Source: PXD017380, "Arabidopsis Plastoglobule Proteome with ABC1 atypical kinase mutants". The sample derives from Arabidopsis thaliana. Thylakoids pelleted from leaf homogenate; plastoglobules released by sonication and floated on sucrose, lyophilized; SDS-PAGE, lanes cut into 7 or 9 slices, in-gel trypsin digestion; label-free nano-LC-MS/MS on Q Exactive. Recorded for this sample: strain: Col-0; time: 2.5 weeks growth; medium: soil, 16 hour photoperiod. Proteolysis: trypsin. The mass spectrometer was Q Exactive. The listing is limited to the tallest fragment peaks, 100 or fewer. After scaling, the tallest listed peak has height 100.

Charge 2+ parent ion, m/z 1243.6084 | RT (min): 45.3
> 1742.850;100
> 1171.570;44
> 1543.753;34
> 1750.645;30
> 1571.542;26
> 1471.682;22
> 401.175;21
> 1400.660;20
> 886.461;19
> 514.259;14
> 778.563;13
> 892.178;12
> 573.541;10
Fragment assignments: [(401.18, "b4"), (514.26, "b5"), (886.46, "y6"), (1171.57, "y9"), (1400.66, "y11"), (1471.68, "y12"), (1742.85, "y15")]
Sequence: GIDDIMVSLAANDGIDWFDYKK
Certainty: 90%
PTMs: none | Chemical formula: C112H168N26O36S | Precursor error: +7.5 ppm | Explained intensity: 66% | Neutral mass: 2485.202 Da | Order not shown by the fragments: G1-D4, M6-V7, S8-A10, N12-D13, G14-D16, W17-K22